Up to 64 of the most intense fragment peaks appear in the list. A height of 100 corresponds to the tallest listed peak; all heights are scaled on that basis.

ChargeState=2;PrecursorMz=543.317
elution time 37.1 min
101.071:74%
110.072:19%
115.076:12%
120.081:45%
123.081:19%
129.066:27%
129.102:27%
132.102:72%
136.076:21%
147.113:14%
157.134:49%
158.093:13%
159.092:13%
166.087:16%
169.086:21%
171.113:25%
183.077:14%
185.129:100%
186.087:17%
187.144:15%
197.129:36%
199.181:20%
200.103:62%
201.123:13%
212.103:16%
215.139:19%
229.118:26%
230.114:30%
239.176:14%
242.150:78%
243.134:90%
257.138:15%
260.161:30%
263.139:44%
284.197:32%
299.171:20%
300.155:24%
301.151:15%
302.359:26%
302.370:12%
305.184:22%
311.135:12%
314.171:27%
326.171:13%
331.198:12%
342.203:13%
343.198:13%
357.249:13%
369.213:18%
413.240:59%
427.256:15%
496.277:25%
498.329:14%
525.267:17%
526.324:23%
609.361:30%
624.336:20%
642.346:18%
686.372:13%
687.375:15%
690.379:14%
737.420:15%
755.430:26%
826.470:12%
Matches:
* IAVELTQAQL: 99%
Chemical formula: C48H84N12O16; Monoisotopic mass: 1084.6128 Da; Share of listed intensity explained: 48%; Cleavages seen: 7 of 9; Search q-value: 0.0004; Precursor neutral mass: 1084.619 Da; Peptide ends: one end was not made by the enzyme; Order not fixed by the main ion series: I1-A2, T6-Q7
Peaks accounted for: 185.129 b2 | 243.134 y2-NH3 | 242.150 y2-H2O | 101.071 imm(Q) | 132.102 y1 | 413.240 b4 | 157.134 a2 | 284.197 b3 | 609.361 b6-H2O | 260.161 y2 | 314.171 y3-NH3 | 755.430 b7 | 300.155 int. AVE | 526.324 b5 | 737.420 b7-H2O | 301.151 int. TQA | 498.329 a5 | 342.203 int. VEL | 343.198 int. LTQ | 826.470 b8 | 331.198 y3

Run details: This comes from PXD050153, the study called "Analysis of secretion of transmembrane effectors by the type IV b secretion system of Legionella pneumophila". The sample was obtained from Legionella pneumophila. The study asks how transmembrane-domain effectors of Legionella pneumophila are secreted by the type IVb (Dot/Icm) secretion system. Bacterial crude membranes were separated on a sucrose density gradient into 12 fractions, and fractions were analysed by in-gel digestion and LC-MS/MS to profile effector localisation. Some inner membrane samples were urea-extracted before analysis. The peptides come from proteins digested with trypsin. Fragmentation was carried out by HCD, with Q Exactive as the instrument.